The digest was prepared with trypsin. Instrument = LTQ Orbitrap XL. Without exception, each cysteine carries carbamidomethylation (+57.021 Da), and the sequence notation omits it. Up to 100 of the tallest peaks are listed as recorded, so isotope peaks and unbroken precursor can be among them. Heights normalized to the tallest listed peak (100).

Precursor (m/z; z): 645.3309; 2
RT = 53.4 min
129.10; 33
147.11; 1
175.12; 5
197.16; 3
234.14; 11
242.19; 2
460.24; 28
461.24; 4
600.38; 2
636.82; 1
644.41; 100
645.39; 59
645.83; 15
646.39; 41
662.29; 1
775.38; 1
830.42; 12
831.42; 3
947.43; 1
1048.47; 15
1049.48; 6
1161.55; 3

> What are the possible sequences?
KITGDLSDPESK [99%]

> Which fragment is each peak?
129.10 y1-H2O, 460.24 y4, 1048.47 y10, 830.42 b8, 234.14 y2, 1049.48 y10 isotope, 461.24 y4 isotope, 831.42 b8 isotope, 242.19 b2, 636.82 p-NH3²⁺, 947.43 y9, 775.38 y7, 147.11 y1, 662.29 y6